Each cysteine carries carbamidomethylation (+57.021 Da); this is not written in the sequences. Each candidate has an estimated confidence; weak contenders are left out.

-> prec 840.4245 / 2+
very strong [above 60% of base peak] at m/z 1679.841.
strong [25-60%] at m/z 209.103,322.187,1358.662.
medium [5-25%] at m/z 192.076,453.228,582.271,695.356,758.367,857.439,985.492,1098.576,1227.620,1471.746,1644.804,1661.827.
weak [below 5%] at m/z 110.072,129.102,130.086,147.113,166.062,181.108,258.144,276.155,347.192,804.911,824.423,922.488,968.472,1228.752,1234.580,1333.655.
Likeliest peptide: AHLMEIQVN[Ammonia-loss]GGTVAEK, probability 70%
Precursor neutral mass: 1678.834 Da
Peak assignments: imm(H) at 110.072, y1-H2O at 129.102, y1-NH3 at 130.086, y1 at 147.113, a2 at 181.108, b2 at 209.103, y2-H2O at 258.144, y2 at 276.155, b3 at 322.187, y3 at 347.192, b4 at 453.228, b5 at 582.271, b6 at 695.356, y8 at 758.367, y15(2+) at 804.911, y9 at 857.439, b8 at 922.488, y10-NH3 at 968.472, y10 at 985.492, y11 at 1098.576, y12 at 1227.620, b12 at 1234.580, b13 at 1333.655, y13 at 1358.662, y14 at 1471.746, parent at 1679.841

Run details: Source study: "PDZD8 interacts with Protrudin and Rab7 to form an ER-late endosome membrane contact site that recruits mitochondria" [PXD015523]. Source species: Homo sapiens. Recorded for this sample: strain: HCT116; material: cells; treatment: DSP crosslinking; extract: immunoprecipitation, on-bead tryptic digest. The protease used was trypsin. These spectra were measured on Q Exactive Plus. Fragment peaks have been charge-reduced to 1+ wherever their charge could be determined.